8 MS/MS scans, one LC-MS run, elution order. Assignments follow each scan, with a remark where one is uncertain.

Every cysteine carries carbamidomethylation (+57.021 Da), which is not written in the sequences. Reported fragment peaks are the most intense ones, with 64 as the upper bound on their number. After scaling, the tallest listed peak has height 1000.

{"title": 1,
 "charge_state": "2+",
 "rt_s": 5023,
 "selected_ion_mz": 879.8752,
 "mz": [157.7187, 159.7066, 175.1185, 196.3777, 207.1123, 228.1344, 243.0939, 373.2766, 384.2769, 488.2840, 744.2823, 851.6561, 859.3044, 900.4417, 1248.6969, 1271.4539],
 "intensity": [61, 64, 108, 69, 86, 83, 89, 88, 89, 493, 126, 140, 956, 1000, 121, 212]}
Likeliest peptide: AYVEGSDDPEADLAER, carrying a sodium ion in place of a proton (+21.982 Da) at an undetermined site (confidence 40%) or anything else (confidence 60%)
Explained peaks:
y1	175.1185
a2	207.1123
y4	488.2840
b7	744.2823
b8	859.3044
y8	900.4417
b12	1271.4539

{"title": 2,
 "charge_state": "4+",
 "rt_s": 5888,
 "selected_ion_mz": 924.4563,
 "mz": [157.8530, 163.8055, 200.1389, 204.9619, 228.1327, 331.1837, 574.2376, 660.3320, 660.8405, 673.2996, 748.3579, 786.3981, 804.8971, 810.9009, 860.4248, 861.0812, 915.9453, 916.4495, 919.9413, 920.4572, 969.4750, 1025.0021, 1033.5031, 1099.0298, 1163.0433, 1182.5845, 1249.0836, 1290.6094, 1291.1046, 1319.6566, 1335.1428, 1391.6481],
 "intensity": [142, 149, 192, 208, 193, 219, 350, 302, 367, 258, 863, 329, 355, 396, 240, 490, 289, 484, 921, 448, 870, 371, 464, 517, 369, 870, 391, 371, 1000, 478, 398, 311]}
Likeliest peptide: LSEEDIVLQSPSAQMQVTEIPSHGQNQAEESRR at M+1 (confidence 90%)
Protein: ASP external chaperone domain-containing protein (Bd0375, Q6MQT5)
Explained peaks:
internal-QV-CO	200.1389
internal-QV	228.1327
b5	574.2376
y13++	748.3579
b7	786.3981
y14++	804.8971
y15-H2O++	860.4248
y16++	919.9413
y17++	969.4750
y18-NH3++	1025.0021
y18++	1033.5031
y19++	1099.0298
y20++	1163.0433
y23++	1290.6094
y23++ isotope	1291.1046

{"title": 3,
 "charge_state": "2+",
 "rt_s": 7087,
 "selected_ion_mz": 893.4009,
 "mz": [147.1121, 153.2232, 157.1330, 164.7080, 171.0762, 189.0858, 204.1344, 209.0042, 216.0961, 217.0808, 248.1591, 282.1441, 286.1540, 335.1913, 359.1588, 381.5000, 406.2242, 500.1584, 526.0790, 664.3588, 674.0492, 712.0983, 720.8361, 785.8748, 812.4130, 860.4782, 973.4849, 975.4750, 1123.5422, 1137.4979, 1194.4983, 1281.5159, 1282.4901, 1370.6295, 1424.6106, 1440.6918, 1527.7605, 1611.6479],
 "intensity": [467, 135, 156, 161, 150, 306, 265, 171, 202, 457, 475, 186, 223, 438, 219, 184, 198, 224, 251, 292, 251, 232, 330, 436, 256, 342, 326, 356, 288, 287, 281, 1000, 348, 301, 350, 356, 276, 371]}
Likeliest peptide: SEEGNFFYGVEVASTK with a sodium ion in place of a proton (+21.982 Da) (unlocalised) (confidence 90%)
Protein: Major outer membrane protein (Bd0427, Q6MQN4)
Explained peaks:
y1	147.1121
a2	189.0858
b2	217.0808
y2	248.1591
y3	335.1913
y4	406.2242
b5-NH3	500.1584
y13++	720.8361
y8	812.4130
y9	975.4750
b11	1281.5159
y13	1440.6918

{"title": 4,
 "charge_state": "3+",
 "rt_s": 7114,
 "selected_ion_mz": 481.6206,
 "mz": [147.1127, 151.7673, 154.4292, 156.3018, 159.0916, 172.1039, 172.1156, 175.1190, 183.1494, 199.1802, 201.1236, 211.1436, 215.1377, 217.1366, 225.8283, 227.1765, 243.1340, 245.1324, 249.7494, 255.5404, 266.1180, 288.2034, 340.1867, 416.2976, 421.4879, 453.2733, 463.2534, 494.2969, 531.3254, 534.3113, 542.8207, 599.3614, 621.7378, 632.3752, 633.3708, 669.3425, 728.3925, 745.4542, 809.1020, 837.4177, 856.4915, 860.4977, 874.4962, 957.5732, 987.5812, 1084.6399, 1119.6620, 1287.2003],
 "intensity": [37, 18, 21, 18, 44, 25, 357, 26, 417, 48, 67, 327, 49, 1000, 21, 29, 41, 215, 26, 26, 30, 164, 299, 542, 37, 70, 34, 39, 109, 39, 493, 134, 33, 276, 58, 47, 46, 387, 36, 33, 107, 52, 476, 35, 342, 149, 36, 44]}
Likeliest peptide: MILPLEITDLRK at M+1 (confidence 99%)
Protein: Putative ATP-binding component of a transport system (yadG, Q6ML88)
Explained peaks:
y1	147.1127
internal-LP-CO	183.1494
internal-IL-CO	199.1802
internal-LP	211.1436
internal-IT	215.1377
a2	217.1366
internal-IL	227.1765
internal-LE	243.1340
b2	245.1324
internal-PLE	340.1867
y3	416.2976
internal-LPLE	453.2733
y8++	494.2969
y4	531.3254
y9-NH3++	534.3113
y9++	542.8207
y10++	599.3614
y5	632.3752
internal-PLEITD	669.3425
y6	745.4542
y7-H2O	856.4915
y7	874.4962
y8	987.5812
y9	1084.6399

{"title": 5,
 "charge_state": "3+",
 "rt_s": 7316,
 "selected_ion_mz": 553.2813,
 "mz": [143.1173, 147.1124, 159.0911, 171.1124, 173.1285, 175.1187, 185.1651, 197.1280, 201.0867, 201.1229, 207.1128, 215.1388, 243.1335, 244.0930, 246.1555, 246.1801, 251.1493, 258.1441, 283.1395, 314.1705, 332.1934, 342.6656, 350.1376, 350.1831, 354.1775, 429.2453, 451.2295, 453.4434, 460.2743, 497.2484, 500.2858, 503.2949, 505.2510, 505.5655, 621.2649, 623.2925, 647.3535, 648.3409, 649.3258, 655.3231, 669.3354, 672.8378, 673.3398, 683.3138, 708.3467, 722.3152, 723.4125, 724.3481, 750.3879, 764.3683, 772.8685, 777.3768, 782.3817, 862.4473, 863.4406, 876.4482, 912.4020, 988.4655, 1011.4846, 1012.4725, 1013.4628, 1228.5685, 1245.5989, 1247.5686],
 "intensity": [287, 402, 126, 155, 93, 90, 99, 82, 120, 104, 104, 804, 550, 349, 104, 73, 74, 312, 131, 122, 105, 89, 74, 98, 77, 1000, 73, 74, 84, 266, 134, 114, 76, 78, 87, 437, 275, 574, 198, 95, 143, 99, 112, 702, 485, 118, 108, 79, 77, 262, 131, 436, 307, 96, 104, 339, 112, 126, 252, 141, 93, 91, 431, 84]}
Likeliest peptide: LEAVSFDQVFAPGQK, carrying a sodium ion in place of a proton (+21.982 Da) at an undetermined site (confidence 90%)
Protein: EF-hand domain-containing protein (Bd2723, Q6MJP7)
Explained peaks:
internal-AV-CO	143.1173
y1	147.1124
internal-AV	171.1124
internal-EA	201.0867
a2	215.1388
b2	243.1335
y2-NH3	258.1441
internal-PGQ	283.1395
b3	314.1705
y3	332.1934
internal-APGQ	354.1775
y4	429.2453
y9-H2O++	497.2484
y5	500.2858
y11++	623.2925
y6	647.3535
y12++	672.8378
y12++ isotope	673.3398
y13++	708.3467
y14-NH3++	764.3683
y14++	772.8685
b8	912.4020
b9	1011.4846
y11-NH3	1228.5685
y11	1245.5989

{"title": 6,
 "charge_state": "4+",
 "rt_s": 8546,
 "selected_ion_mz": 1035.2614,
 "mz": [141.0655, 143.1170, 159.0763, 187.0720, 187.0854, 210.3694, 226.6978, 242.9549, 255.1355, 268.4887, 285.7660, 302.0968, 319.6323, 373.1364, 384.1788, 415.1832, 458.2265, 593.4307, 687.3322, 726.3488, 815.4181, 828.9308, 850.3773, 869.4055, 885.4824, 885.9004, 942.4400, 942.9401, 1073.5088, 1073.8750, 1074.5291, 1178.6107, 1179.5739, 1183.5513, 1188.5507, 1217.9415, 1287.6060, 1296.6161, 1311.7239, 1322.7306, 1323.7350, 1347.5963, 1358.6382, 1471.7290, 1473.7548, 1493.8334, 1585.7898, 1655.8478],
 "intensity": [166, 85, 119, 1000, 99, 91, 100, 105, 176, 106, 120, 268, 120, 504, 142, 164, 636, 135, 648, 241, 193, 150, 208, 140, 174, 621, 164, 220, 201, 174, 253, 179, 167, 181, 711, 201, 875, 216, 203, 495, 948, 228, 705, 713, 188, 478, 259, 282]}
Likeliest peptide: ADEGLN[Deamidated]GFLAQEAHDVINSSDALLAIIAVDEEKPENAEK at M+1 (confidence 75%) or ADEGLNGFLAQEAHDVINSSDALLAIIAVDEEKPENAEK at M+2 (confidence 5%) or anything else (confidence 20%)
Deamidation and a 13C precursor both add about 1 Da.
Explained peaks (first sequence):
a2	159.0763
b2	187.0720
internal-DEG	302.0968
b4	373.1364
internal-DEGL	415.1832
y6	687.3322
y7	815.4181
y9	1073.5088
y30+++	1073.8750
y22++	1178.6107
y10	1188.5507
y34+++	1217.9415
y11	1287.6060
y12	1358.6382
y13	1471.7290
y15	1655.8478

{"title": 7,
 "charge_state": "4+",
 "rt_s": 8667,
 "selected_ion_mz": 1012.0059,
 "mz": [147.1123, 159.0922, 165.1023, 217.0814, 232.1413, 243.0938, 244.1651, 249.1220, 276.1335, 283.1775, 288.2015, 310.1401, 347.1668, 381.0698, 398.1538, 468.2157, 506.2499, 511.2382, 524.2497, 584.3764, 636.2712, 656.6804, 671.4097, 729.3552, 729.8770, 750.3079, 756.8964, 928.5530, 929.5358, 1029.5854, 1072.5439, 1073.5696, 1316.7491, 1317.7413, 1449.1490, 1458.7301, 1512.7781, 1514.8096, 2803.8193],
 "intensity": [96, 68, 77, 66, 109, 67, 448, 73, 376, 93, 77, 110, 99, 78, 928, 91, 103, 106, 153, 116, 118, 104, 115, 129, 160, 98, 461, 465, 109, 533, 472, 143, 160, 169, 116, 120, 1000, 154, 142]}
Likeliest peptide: FQFTPELGDNSQMTFQTGGDTPGGVISSITGTVSNLLPK at M+3 (confidence 55%) or anything else (confidence 45%)
Explained peaks:
y1	147.1123
y2	244.1651
b2	276.1335
b4	524.2497
y5	584.3764
y6	671.4097
y9	928.5530
y10	1029.5854
y13	1316.7491
y13 isotope	1317.7413

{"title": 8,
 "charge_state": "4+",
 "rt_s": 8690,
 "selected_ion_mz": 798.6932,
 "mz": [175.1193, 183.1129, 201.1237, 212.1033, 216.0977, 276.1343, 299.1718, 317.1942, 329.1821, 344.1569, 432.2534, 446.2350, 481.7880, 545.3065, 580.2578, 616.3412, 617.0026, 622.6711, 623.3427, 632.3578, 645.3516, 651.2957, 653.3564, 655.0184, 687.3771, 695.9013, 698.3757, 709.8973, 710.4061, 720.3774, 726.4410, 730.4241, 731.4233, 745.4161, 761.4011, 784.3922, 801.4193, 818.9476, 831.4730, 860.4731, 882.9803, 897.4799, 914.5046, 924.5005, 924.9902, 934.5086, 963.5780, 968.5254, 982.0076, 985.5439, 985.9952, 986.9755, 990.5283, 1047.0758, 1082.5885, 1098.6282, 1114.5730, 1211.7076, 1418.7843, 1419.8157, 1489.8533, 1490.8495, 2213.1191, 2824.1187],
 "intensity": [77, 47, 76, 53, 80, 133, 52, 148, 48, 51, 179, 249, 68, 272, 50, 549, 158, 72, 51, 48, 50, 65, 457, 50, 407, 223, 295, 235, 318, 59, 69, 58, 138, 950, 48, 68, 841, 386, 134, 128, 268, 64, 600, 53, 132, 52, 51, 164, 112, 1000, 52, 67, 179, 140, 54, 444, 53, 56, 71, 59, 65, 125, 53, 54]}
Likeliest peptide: KIEEIIHVIDDIAFQTNLLALNAAVEAAR at M+1 (confidence 99%)
Explained peaks:
y1	175.1193
internal-TN	216.0977
internal-FQ	276.1343
internal-ALN	299.1718
y3	317.1942
internal-TNL	329.1821
internal-QTN	344.1569
b7++	432.2534
y4	446.2350
b8++	481.7880
y5	545.3065
y6	616.3412
b16+++	622.6711
b11++	653.3564
y7	687.3771
b18+++	698.3757
b12++	709.8973
b6	726.4410
b13++	745.4161
y8-NH3	784.3922
y8	801.4193
b14++	818.9476
b15++	882.9803
y9-NH3	897.4799
y9	914.5046
b16-H2O++	924.5005
b16-NH3++	924.9902
y10-NH3	968.5254
b17-NH3++	982.0076
y10	985.5439
b17++	990.5283
b18++	1047.0758
y11	1098.6282
y12	1211.7076
b12	1418.7843

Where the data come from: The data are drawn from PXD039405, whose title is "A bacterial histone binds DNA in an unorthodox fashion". For digestion, trypsin was used. Precursors were fragmented using HCD.